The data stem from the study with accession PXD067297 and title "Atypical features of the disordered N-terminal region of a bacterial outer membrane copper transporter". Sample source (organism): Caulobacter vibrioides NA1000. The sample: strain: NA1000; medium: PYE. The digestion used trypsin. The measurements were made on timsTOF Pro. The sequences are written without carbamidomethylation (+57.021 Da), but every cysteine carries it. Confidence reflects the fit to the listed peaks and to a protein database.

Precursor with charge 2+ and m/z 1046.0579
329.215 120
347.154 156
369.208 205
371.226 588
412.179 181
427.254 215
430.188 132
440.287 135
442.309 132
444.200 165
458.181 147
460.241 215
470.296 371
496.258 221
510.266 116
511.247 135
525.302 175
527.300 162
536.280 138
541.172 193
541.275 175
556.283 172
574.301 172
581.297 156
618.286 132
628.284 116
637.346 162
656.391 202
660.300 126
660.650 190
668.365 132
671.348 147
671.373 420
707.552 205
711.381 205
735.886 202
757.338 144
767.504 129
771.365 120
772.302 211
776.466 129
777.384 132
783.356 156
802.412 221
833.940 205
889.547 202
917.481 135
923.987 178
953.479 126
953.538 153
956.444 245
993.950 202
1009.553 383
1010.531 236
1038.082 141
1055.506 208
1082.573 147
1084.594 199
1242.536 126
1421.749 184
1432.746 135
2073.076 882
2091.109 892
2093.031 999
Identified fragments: {"371.226": "b4", "470.296": "b5", "510.266": "y4", "671.373": "b7", "783.356": "y7", "802.412": "y15-H2O++", "917.481": "y17++", "1010.531": "y19++", "1082.573": "b11"}
Best match: AVSLVSNPNTVIIDASTAYR (confidence 50%)